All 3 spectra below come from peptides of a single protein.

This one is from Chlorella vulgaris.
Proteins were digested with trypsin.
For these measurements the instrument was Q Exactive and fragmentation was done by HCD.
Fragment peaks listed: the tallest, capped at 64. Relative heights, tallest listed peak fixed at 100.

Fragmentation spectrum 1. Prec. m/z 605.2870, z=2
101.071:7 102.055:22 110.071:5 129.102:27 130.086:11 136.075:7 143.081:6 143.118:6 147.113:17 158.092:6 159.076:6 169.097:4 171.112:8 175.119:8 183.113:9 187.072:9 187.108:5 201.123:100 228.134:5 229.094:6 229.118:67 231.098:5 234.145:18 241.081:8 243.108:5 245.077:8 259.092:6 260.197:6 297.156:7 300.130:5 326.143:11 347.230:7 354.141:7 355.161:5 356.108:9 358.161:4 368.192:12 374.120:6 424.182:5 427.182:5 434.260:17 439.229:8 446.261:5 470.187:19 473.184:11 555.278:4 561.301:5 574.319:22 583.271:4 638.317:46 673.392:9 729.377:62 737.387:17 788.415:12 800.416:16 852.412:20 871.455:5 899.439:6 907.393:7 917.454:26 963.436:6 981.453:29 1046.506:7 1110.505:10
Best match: VEEDVGM[Oxidation]SLSK, 99%
Peak assignments: immonium E at 102.055, y1-H2O at 129.102, y1-NH3 at 130.086, y1 at 147.113, a2 at 201.123, b2 at 229.118, internal EE-CO at 231.098, y2 at 234.145, internal EE-H2O at 241.081, internal ED at 245.077, internal EE at 259.092, y3 at 347.230, internal EED-H2O at 356.108, b3 at 358.161, internal EED at 374.120, y4 at 434.260, b4 at 473.184, y6-CH4SO at 574.319, y6 at 638.317, y7 at 737.387, y8-CH4SO at 788.415, y8 at 852.412, y9-CH4SO at 917.454, y9-H2O at 963.436, y9 at 981.453, y10-CH4SO at 1046.506, y10 at 1110.505

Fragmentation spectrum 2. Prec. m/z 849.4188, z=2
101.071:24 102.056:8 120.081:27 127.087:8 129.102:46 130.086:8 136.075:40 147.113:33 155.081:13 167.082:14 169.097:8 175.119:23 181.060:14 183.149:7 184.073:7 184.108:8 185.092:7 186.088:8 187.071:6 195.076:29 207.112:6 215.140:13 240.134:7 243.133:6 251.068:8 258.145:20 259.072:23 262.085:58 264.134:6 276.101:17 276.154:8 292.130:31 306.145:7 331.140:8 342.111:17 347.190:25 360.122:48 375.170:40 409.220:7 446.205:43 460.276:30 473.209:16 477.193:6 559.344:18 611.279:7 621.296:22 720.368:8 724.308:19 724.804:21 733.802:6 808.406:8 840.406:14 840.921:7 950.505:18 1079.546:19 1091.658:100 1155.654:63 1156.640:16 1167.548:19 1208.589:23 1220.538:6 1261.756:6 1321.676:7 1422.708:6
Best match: QM[Oxidation]TLEEYEVVLAEK, 99%
Peak assignments: a1 at 101.071, immonium E at 102.056, y1-H2O at 129.102, y1-NH3 at 130.086, immonium Y at 136.075, y1 at 147.113, y2-H2O at 258.145, b2-NH3 at 259.072, b2 at 276.101, y2 at 276.154, y3 at 347.190, b3-NH3 at 360.122, y4 at 460.276, b4-NH3 at 473.209, y5 at 559.344, p-H2O²⁺ at 840.406, p-NH3²⁺ at 840.921, y8 at 950.505, y9 at 1079.546, y10 at 1208.589, b10-H2O at 1220.538, y11 at 1321.676, b12 at 1422.708

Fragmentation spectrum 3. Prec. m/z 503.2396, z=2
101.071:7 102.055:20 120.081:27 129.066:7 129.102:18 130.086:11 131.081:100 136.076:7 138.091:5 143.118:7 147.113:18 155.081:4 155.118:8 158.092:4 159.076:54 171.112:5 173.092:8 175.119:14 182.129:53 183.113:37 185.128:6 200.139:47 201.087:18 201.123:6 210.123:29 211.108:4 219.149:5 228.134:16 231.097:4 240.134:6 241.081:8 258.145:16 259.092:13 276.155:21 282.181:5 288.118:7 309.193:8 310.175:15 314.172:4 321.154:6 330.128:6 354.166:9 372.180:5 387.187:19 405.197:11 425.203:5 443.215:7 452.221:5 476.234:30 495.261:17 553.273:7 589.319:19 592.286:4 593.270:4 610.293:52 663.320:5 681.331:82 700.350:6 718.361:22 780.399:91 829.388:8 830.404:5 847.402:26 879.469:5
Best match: SAEELAEEK, 99%
Peak assignments: immonium E at 102.055, y1-H2O at 129.102, y1-NH3 at 130.086, a2 at 131.081, y1 at 147.113, b2 at 159.076, y2-H2O at 258.145, y2 at 276.155, b3 at 288.118, internal ELA at 314.172, internal AEE at 330.128, y3-H2O at 387.187, y3 at 405.197, internal AEEL at 443.215, y4 at 476.234, y5 at 589.319, y6-H2O at 700.350, y6 at 718.361, y7-H2O at 829.388, y7 at 847.402

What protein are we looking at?
Hyaluronan/mRNA-binding protein domain-containing protein (D9Q98_008216, A0A9D4TGA8).

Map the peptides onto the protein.
SAEELAEEK (179-187), QMTLEEYEVVLAEK (188-201), VEEDVGMSLSK (229-239).

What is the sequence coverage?
34/363 residues (9%).